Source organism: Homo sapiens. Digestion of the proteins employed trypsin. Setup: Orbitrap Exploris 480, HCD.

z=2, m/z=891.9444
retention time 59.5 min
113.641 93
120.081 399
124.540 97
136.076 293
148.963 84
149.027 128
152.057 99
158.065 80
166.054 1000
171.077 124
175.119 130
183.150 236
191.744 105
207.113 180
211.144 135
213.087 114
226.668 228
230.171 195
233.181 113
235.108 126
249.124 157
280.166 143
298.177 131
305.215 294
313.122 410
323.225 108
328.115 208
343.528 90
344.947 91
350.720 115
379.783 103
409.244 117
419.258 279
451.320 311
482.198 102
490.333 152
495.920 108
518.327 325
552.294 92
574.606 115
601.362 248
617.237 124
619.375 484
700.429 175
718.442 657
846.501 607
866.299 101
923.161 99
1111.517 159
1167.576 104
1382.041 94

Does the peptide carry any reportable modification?
Reportable modification: yes; a TMTpro tag on the N-terminus and oxidation on M13.

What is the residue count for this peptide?
It has 13 residues.

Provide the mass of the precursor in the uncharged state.
Mass (neutral) 1781.874 Da, computed as (m/z − 1.00728) × 2.

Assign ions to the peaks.
166.054 [y1 +M[Oxidation]]; 313.122 [y2 +F]; 419.258 [b1 +[TMTpro]-N]; 518.327 [b2 +V]; 619.375 [b3 +T]; 718.442 [b4 +V]; 846.501 [b5 +Q]; 249.124 [y2-CH4SO]; 601.362 [b3-H2O]; 700.429 [b4-H2O]; 490.333 [a2]; 183.150 [int. PI-CO]; 207.113 [int. SF-CO]; 211.144 [int. PI]; 213.087 [int. PD]; 235.108 [int. SF]; 280.166 [int. PIS-H2O]; 298.177 [int. PIS]; 328.115 [int. PDD]; 120.081 [immonium F]; 305.215 [tag ion]

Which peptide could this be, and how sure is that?
[TMTpro]-NVTVQPDDPISFM[Oxidation] [confident]

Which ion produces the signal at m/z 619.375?
That peak, m/z 619.375, is b3: the first 3 residues (NVT), charge 1+.

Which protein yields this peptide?
Coatomer subunit beta (COPB1, P53618), residues 662 to 674.